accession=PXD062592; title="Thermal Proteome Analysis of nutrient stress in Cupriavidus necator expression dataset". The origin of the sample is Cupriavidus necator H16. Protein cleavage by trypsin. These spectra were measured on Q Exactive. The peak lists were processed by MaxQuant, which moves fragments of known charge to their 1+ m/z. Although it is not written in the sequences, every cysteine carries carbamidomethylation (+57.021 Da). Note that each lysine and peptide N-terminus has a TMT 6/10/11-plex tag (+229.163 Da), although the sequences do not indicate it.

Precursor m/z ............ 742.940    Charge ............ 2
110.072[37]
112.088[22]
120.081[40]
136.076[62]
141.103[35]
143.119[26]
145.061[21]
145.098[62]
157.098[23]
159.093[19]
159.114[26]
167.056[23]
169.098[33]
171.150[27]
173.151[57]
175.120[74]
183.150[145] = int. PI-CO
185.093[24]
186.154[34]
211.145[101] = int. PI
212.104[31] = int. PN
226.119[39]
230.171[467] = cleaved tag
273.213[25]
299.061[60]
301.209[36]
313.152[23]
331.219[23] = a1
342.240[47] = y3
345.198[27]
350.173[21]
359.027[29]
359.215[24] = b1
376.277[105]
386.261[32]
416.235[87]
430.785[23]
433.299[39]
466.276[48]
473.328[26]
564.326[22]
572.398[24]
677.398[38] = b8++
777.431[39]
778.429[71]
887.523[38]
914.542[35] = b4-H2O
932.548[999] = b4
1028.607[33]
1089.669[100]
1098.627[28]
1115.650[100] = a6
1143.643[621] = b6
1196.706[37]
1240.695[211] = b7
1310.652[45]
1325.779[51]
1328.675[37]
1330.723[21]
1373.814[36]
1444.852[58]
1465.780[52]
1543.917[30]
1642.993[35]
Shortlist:
  EKTDPNPIL | low
  EKTDPNPII | low
Mass alone cannot separate the I and L versions.